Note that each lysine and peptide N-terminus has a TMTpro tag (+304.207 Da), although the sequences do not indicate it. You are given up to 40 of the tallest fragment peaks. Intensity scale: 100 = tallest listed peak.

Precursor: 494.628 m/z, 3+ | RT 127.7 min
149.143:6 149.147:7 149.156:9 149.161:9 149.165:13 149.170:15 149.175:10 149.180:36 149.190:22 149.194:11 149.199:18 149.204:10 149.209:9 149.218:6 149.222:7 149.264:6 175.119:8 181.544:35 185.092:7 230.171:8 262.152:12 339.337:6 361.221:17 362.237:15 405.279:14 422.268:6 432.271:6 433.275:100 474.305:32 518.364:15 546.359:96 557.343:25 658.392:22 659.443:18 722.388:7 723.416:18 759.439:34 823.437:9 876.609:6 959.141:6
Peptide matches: {"GAILTTM(+15.99)LVSR": "near certain"}
Modifications: oxidation on M7
Chemical formula: C58[13C]7H117N15[15N]2O19S
Calculated monoisotopic mass: 1480.8608 Da
Intensity explained: 59%
Backbone bonds with an ion: 9 of 10
Source protein: Calcium/calmodulin-dependent protein kinase type II subunit gamma (Camk2g, Q923T9)
Position in protein: 302-312
Organism: Mus musculus
Precursor neutral mass: 1480.862 Da
Peak identities: 175.119 y1 | 262.152 y2 | 361.221 y3 | 362.237 b1 | 405.279 a2 | 433.275 b2 | 474.305 y4 | 518.364 a3 | 546.359 b3 | 557.343 y5-CH4SO | 658.392 y6-CH4SO | 659.443 b4 | 722.388 y6 | 759.439 y7-CH4SO | 823.437 y7

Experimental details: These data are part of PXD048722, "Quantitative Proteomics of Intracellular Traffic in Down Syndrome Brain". Source organism: Mus musculus. Conditions of this sample: strain: Ts65Dn x B6C3F1 offspring; material: cerebral cortex synaptic fraction; extract: Triton-insoluble synaptic fraction. For digestion, trypsin was used. For these measurements the instrument was Orbitrap Fusion.